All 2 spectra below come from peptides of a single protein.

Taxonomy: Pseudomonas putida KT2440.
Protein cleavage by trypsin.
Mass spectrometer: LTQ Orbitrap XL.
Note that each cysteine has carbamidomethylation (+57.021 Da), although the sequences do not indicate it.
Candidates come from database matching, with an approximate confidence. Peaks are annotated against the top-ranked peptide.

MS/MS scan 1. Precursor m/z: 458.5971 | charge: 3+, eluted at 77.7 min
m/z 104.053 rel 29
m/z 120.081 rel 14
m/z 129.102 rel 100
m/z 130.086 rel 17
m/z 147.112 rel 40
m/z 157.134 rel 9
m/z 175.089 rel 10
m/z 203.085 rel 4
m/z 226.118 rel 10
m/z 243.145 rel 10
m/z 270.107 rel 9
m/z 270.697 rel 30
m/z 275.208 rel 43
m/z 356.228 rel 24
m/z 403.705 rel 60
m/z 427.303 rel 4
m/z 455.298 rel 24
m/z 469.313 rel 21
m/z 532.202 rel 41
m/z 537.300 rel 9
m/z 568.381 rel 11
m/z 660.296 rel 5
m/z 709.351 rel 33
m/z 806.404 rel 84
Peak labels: 147.112 = y1+ | 275.208 = y2+ | 537.300 = y4+ | 709.351 = y6+ | 806.404 = y7+ | 403.705 = y7++ | 356.228 = b3+ | 469.313 = b4+ | 568.381 = b5+ | 129.102 = y1-H2O+ | 130.086 = y1-NH3+ | 243.145 = NK internal | 270.107 = PGD internal | 455.298 = NKLV internal | 532.202 = PGDFD internal | 660.296 = PGDFDK internal | 120.081 = Imm-F
Call: INKLVPGDFDKK (almost certain, 99%)

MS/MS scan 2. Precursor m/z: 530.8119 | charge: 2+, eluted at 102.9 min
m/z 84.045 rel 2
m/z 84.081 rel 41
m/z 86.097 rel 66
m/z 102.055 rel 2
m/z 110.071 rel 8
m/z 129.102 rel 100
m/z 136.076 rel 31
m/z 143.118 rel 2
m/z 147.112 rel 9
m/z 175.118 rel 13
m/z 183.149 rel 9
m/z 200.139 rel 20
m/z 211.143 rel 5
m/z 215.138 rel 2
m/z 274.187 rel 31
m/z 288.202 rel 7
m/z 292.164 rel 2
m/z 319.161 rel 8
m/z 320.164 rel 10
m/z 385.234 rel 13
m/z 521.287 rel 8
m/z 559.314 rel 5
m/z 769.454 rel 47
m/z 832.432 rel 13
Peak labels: 175.118 = y1+ | 274.187 = y2+ | 559.314 = y5+ | 769.454 = y7+ | 385.234 = y7++ | 292.164 = b2+ | 183.149 = PI-CO internal | 211.143 = PI internal | 84.081 = Imm-K-NH3 | 86.097 = Imm-L/I | 136.076 = Imm-Y
Call: KYPIIGDVR (almost certain, 98%)

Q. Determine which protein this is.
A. 5-aminovalerate aminotransferase DavT (davT, Q88RB9).

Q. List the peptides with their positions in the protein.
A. INKLVPGDFDKK (94-105), KYPIIGDVR (342-350).

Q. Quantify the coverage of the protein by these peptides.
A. The protein has 425 residues and they cover 21 of them (5%).